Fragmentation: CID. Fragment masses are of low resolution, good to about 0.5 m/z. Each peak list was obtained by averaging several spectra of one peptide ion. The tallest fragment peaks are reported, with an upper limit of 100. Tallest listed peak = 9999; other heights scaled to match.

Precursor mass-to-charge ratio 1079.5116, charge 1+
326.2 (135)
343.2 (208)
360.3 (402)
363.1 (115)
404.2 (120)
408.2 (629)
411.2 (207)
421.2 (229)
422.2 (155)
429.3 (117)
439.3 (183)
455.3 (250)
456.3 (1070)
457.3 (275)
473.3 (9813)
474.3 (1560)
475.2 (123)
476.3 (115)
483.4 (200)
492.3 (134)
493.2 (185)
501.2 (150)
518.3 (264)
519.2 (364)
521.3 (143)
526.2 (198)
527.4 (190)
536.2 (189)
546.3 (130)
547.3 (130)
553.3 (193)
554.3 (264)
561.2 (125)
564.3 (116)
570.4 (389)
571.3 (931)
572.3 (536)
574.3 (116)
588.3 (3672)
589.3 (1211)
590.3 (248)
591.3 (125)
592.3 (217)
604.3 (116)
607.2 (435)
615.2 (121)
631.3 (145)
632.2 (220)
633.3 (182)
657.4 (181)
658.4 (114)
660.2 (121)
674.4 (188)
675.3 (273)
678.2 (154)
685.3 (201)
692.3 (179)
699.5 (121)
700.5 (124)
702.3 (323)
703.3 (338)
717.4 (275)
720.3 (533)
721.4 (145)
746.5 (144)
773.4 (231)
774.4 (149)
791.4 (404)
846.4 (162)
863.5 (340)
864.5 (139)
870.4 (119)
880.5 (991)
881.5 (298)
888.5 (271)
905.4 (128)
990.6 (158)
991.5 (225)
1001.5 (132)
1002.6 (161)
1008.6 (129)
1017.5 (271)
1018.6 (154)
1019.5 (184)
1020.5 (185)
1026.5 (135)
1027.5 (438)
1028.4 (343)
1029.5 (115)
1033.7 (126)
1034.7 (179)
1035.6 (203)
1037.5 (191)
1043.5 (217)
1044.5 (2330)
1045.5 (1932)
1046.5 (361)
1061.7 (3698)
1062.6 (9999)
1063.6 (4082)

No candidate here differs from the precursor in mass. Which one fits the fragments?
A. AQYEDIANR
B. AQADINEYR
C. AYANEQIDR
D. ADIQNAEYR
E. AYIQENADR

The answer is A.

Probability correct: 99%
Fragment matches: 473.3 (y4), 588.3 (y5), 456.3 (y4-NH3), 880.5 (y7), 571.3 (y5-NH3), 702.3 (b6-H2O), 881.5 (y7 M+1), 457.3 (y4-NH3 M+1), 717.4 (y6), 773.4 (b7-H2O), 774.4 (b7-H2O M+1)